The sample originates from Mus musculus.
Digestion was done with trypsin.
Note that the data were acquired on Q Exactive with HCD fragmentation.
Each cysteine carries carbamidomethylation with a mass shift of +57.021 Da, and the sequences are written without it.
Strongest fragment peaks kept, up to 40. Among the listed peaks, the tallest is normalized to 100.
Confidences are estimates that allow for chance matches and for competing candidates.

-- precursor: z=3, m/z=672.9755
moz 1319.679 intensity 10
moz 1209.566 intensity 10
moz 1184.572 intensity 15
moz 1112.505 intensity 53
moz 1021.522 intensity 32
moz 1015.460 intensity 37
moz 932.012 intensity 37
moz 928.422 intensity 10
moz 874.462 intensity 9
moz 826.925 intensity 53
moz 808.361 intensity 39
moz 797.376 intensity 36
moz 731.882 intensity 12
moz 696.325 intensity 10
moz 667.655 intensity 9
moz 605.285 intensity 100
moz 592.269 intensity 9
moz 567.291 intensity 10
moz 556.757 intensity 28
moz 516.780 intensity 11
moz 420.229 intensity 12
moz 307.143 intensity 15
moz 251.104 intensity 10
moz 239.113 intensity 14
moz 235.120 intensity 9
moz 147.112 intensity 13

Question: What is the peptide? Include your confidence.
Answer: GSGK[GG]YSNPPSMTEFLCK (very high, 99%)

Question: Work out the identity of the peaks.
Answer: y1 (147.112); int(YS) (251.104); y2 (307.143); y3 (420.229); y9++ (556.757); y4 (567.291); y10++ (605.285); y5 (696.325); y6 (797.376); b7 (808.361); y7 (928.422); y8 (1015.460); y9 (1112.505); y10 (1209.566)

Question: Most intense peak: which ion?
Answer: The peak at m/z 605.285 is the ion y10++, which here means the last 10 residues (PPSMTEFLCK), charge 2+.

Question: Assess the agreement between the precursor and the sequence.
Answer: theoretical_mz=672.9766; error=-1.7 ppm.